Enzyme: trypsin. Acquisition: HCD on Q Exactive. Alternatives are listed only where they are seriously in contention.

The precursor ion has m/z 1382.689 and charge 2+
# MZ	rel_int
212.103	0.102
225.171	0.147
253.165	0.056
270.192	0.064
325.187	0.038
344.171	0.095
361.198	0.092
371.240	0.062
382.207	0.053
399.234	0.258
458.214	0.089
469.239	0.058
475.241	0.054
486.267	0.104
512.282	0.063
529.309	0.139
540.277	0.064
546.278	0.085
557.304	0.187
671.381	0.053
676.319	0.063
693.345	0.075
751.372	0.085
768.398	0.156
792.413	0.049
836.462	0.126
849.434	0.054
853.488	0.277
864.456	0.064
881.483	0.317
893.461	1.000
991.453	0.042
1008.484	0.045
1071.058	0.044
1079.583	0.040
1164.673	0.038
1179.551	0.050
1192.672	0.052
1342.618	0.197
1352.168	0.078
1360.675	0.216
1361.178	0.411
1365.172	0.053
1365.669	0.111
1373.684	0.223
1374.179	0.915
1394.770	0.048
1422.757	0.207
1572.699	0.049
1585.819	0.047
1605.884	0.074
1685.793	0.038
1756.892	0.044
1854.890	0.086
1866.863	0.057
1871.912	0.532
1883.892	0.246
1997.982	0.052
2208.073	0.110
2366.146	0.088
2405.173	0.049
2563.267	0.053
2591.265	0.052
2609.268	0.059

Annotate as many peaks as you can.
212.10: internal PN, 253.17: b2-NH3, 270.19: b2, 325.19: internal PNI, 344.17: y2-NH3, 361.20: y2, 371.24: a3, 382.21: b3-NH3, 399.23: b3, 458.21: y3-NH3, 469.24: b4-NH3, 475.24: y3, 486.27: b4, 529.31: a5, 540.28: b5-NH3, 546.28: y4, 557.30: b5, 676.32: y5-NH3, 693.35: y5, 751.37: b7-NH3, 768.40: b7, 792.41: y6, 853.49: a8, 864.46: b8-NH3, 881.48: b8, 893.46: y7, 991.45: y8-NH3, 1008.48: y8, 1079.58: b10, 1164.67: a11, 1179.55: y10, 1192.67: b11, 1342.62: y11, 1373.68: precursor-H2O 2+, 1374.18: precursor-NH3 2+, 1394.77: a13, 1422.76: b13, 1572.70: y13, 1585.82: b14, 1685.79: y14, 1756.89: b16, 1854.89: b17-NH3, 1866.86: y16-NH3, 1871.91: b17, 1883.89: y16, 2208.07: y19, 2366.15: y21

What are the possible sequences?
RLESAPNIPTLTEYGNDTVFANWR [very high, 99%]

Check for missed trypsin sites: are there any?
It contains 1, located after R1.